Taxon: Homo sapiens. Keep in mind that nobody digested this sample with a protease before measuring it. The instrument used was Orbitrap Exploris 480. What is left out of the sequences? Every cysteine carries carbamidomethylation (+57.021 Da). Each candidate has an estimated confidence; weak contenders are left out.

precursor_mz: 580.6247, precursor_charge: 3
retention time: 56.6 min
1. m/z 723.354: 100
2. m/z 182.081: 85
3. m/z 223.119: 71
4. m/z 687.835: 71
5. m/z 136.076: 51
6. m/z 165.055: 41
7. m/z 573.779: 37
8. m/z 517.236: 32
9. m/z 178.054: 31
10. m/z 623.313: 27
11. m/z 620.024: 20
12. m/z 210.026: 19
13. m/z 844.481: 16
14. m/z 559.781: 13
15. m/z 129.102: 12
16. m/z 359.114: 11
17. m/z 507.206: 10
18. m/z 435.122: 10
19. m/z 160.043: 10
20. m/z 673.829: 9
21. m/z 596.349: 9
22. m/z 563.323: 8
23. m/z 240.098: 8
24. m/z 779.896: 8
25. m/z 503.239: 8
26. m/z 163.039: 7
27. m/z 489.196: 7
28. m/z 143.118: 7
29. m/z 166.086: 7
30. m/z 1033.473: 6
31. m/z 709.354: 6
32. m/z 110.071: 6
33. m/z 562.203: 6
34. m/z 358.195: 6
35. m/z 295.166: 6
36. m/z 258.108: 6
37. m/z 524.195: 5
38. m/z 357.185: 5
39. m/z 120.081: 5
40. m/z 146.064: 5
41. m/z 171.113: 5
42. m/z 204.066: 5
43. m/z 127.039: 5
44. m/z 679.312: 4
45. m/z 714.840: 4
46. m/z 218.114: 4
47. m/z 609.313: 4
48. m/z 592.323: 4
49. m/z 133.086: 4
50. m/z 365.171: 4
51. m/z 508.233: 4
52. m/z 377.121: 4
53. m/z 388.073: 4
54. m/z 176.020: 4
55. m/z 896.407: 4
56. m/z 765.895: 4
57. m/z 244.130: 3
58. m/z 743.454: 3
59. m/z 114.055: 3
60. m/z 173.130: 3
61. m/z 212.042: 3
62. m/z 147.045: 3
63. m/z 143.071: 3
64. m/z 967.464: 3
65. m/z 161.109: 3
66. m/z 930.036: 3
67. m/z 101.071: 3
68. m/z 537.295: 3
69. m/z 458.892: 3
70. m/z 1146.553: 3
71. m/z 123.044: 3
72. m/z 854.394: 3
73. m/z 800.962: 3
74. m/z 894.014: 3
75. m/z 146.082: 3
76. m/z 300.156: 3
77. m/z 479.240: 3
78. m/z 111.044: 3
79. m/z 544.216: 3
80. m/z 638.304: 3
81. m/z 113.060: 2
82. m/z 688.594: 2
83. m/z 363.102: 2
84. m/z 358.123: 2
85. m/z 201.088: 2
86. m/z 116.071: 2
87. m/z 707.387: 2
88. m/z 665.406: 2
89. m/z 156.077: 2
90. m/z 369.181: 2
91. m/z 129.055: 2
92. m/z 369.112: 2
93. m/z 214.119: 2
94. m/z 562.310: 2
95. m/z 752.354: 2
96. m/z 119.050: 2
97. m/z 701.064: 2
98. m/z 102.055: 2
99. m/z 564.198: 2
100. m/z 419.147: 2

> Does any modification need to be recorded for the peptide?
No modifications to list.

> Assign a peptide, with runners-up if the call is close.
* VNQHLCGSHLVEALY (confidence 0.99)

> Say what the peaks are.
Q immonium = 101.071 | E immonium = 102.055 | H immonium = 110.071 | Y immonium = 136.076 | y1+ = 182.081 | int EA = 201.088 | b2+ = 214.119 | y2+ = 295.166 | int VEA = 300.156 | b4+ = 479.240 | b9-H2O++ = 508.233 | b9++ = 517.236 | b10++ = 573.779 | b5+ = 592.323 | b11++ = 623.313 | b12++ = 687.835 | b13-NH3++ = 714.840 | b13++ = 723.354 | b6+ = 752.354 | b14++ = 779.896 | b8+ = 896.407 | b9+ = 1033.473 | b10+ = 1146.553

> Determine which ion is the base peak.
m/z 723.354 corresponds to b13++, i.e. the first 13 residues (VNQHLCGSHLVEA), charge 2+.

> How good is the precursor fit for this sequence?
theoretical_mz=580.6226; error=+3.5 ppm.

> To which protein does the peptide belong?
Insulin, isoform 2 (INS-IGF2, F8WCM5), residues 26 to 40; number of other genes with the same peptide: 1.

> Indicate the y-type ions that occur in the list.
y1 and y2.